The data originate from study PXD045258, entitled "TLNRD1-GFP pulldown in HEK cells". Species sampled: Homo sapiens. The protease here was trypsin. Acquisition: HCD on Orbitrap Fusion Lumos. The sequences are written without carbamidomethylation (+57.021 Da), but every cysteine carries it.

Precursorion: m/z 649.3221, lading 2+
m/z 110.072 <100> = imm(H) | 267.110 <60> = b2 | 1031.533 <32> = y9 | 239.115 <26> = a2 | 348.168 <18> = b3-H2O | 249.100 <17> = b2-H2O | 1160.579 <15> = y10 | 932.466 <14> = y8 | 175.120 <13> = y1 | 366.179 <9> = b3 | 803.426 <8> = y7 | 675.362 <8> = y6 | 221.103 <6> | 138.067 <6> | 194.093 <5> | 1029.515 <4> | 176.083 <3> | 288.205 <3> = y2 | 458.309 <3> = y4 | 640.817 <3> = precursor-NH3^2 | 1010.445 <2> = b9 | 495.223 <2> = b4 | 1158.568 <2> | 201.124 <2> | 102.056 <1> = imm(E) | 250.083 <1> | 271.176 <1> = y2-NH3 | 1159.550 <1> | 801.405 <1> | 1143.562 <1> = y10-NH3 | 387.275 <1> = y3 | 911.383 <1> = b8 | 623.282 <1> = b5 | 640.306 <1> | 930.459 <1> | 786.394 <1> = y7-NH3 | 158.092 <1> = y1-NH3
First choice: HEVEQGCAVLR (confidence 99%)
Modifications: only the fixed ones; Precursor mass error: +4.0 ppm; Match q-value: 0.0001; Protein: Talin rod domain-containing protein 1 (TLNRD1, Q9H1K6); Order not fixed by the main ion series: G6-C7